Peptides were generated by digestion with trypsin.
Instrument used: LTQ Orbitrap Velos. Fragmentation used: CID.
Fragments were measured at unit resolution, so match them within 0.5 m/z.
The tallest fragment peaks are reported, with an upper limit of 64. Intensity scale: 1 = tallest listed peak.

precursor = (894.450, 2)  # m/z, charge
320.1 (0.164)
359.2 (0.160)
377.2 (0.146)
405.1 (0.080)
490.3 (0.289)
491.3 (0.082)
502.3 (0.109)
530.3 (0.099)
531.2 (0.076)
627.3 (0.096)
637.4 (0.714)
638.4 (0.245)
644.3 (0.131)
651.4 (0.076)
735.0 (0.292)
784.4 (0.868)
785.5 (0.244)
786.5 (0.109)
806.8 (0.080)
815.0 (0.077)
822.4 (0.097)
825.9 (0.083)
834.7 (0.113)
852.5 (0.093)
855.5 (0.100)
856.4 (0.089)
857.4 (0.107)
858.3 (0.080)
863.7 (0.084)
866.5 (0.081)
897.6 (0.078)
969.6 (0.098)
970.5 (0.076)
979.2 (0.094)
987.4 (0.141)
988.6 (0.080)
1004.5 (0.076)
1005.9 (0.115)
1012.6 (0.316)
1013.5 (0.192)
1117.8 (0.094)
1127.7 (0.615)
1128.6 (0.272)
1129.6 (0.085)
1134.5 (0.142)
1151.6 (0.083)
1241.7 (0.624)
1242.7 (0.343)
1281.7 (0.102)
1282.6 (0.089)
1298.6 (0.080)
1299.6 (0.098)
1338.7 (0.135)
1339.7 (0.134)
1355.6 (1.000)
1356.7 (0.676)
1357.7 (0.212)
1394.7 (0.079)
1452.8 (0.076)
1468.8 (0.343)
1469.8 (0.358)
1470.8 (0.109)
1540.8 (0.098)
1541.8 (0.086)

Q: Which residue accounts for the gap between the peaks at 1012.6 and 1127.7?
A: gap=115.1; residue=aspartate (D); residue mass=115.0

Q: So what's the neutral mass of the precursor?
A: Computed: 1786.885 Da. Method: (m/z − 1.00728) × 2.

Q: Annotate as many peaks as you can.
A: 377.2 y3 +ETK; 490.3 y4 +L; 637.4 y5 +F; 784.4 y6 +F; 897.6 y7 +L; 1012.6 y8 +D; 1127.7 y9 +D; 1241.7 y10 +N; 1355.6 y11 +N; 1468.8 y12 +L; 735.0 y12 2+; 320.1 b3 +YGV; 1004.5 b9; 1151.6 b10 +F; 1298.6 b11 +F; 1540.8 b13 +LE; 359.2 y3-H2O; 1338.7 y11-NH3; 530.3 b5-NH3; 644.3 b6-NH3; 987.4 b9-NH3; 1134.5 b10-NH3; 1281.7 b11-NH3; 1394.7 b12-NH3; 491.3 y4 iso1; 638.4 y5 iso1; 785.5 y6 iso1; 988.6 b9-NH3 iso1; 1013.5 y8 iso1; 1128.6 y9 iso1; 1242.7 y10 iso1; 1282.6 b11-NH3 iso1; 1339.7 y11-NH3 iso1; 1356.7 y11 iso1; 1469.8 y12 iso1; 1541.8 b13 iso1

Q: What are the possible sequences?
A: YGVLNNDDLFFLETK (very strong)